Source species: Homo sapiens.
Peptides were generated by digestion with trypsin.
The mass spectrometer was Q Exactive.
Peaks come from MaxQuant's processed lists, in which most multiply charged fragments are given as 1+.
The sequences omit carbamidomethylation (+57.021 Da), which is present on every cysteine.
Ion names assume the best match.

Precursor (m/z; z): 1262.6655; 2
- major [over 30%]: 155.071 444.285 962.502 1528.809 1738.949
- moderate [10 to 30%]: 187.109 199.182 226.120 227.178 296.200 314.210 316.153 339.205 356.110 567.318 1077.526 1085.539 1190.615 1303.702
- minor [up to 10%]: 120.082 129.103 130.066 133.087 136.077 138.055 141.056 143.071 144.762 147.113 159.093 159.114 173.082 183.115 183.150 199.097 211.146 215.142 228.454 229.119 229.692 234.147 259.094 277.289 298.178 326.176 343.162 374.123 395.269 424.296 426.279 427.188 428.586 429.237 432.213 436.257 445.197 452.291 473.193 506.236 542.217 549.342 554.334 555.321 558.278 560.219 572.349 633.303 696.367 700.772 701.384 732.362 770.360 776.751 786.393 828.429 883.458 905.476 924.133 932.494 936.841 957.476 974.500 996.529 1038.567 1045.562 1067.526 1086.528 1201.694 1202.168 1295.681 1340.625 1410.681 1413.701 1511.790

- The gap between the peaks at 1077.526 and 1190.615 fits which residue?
  They sit 113.089 apart, and that matches leucine or isoleucine (L/I) (residue mass 113.084).

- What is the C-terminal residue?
  It is lysine (K).

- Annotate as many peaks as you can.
  120.082	F immonium
129.103	y1-H2O
147.113	y1
159.114	internal SV-CO
183.150	internal PL-CO
187.109	internal SV
199.182	a2
211.146	internal PL
226.120	internal PQ
227.178	b2
229.119	internal VE
234.147	y2
259.094	internal EE
296.200	b3-H2O
298.178	internal PLS
314.210	b3
316.153	internal SVE
326.176	internal DPL
339.205	internal LPQ
343.162	internal LDGG
356.110	internal EED-H2O
374.123	internal EED
395.269	b4-H2O
426.279	y4-H2O
429.237	internal ISVE
436.257	internal PLPQ
444.285	y4
445.197	internal SVEE
452.291	internal LPQL
473.193	internal VEED
549.342	internal PLPQL
554.334	y5-H2O
555.321	y5-NH3
567.318	internal PQLLD
572.349	y5
701.384	y6
786.393	b7
883.458	b8
905.476	y8
962.502	y9
996.529	b9
1077.526	y10
1190.615	y11
1303.702	y12
1511.790	y14-NH3
1528.809	y14
1738.949	y16

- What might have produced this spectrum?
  {"IISVEEDPLPQLLDGGFEQPLSK": "99%"}

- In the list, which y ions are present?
  y1, y2, y4, y5, y6, y8, y9, y10, y11, y12, y14 and y16.

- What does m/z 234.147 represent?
  The ion y2 accounts for m/z 234.147: the last 2 residues (SK), charge 1+.

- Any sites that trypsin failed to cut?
  No missed cleavages.

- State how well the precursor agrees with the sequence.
  From the calculated m/z, 1262.6627, an error of +2.2 ppm follows.